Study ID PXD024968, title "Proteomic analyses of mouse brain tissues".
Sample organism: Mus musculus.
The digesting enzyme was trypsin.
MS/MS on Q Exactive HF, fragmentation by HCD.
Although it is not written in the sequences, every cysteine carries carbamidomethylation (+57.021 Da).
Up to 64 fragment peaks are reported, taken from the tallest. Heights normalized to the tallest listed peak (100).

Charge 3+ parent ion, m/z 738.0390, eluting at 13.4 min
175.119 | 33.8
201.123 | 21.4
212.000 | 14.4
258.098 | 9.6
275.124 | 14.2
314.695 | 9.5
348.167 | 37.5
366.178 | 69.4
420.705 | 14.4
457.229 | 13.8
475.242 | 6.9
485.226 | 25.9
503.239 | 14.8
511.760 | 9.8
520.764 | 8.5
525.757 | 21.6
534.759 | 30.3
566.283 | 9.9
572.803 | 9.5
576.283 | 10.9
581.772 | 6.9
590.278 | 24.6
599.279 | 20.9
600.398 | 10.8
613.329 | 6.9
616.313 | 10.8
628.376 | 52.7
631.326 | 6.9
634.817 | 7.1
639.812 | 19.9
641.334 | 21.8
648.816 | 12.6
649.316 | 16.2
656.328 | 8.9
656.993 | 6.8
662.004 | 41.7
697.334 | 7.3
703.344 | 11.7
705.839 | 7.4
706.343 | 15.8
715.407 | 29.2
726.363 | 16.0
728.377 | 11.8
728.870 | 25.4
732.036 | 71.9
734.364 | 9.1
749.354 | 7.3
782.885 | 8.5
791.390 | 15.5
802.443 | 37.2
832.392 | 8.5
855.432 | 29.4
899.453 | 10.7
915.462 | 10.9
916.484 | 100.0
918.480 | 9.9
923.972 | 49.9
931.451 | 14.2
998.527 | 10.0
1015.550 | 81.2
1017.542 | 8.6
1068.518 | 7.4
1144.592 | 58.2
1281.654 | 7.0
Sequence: EVHHKNWHEVNSSPVKER (firm)
Theoretical neutral mass: 2211.0933 Da; Precursor error: +0.8 ppm; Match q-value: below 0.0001; Precursor neutral mass: 2211.095 Da
Peak identities:
  916.484 y8+
  1015.550 y9+
  732.036 precursor-H2O+++
  366.178 b3+
  1144.592 y10+
  628.376 y5+
  923.972 y15++
  662.004 y16+++
  348.167 b3-H2O+
  802.443 y7+
  175.119 y1+
  534.759 b8++
  855.432 y14++
  715.407 y6+
  485.226 b4-H2O+
  590.278 b9-H2O++
  641.334 y11++
  525.757 b8-H2O++
  201.123 a2+
  599.279 b9++
  639.812 b10-H2O++
  649.316 b10++ M+1
  791.390 y13++
  503.239 b4+
  275.124 HH internal
  931.451 b7+
  457.229 b7-H2O++
  648.816 b10++
  915.462 y15-NH3++
  616.313 y15+++
  899.453 y8-NH3+
  998.527 y9-NH3+
  566.283 HKNW internal
  314.695 y5++
  572.803 y10++
  734.364 y12++
  832.392 b14-H2O++
  782.885 y13-NH3++
  1068.518 b8+
  705.839 b11++
  749.354 b12++
  697.334 b11-NH3++
  1281.654 y11+
  475.242 a4+
  613.329 b5-H2O+
  631.326 b5+